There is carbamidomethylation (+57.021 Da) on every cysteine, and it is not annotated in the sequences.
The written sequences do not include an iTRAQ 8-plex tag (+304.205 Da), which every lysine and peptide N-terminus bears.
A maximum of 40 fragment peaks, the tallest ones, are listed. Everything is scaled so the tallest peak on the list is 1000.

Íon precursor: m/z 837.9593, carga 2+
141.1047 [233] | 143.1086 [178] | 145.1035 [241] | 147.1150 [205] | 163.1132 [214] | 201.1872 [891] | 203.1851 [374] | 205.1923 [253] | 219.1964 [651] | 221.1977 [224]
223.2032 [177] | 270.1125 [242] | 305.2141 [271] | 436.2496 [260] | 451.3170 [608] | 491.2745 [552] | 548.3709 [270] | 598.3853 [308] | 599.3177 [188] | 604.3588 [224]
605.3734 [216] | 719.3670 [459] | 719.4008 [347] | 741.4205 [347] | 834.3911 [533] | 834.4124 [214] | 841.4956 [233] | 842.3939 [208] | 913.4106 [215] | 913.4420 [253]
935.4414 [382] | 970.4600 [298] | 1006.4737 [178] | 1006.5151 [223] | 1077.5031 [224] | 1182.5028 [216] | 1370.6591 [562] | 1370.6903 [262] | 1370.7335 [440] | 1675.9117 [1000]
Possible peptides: {"GELDDTAAFK": "confident"}
Mods: only the fixed ones | Molecular formula: C60[13C]14H119N17[15N]2O24 | Monoisotopic mass: 1673.9086 Da | Precursor mass error: -2.7 ppm | Bonds covered: 5 of 9 | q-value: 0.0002 | Precursor neutral mass: 1673.904 Da | Order not fixed by the main ion series: G1-E2, T6-A8
Peak identities: {"451.3170": "y1", "491.2745": "b2", "598.3853": "y2", "305.2141": "tag ion", "604.3588": "b3", "834.4124": "b5"}

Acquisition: The sample was sourced from Arachis hypogaea. The enzyme used for digestion was trypsin. What were the spectra measured on? TripleTOF 5600.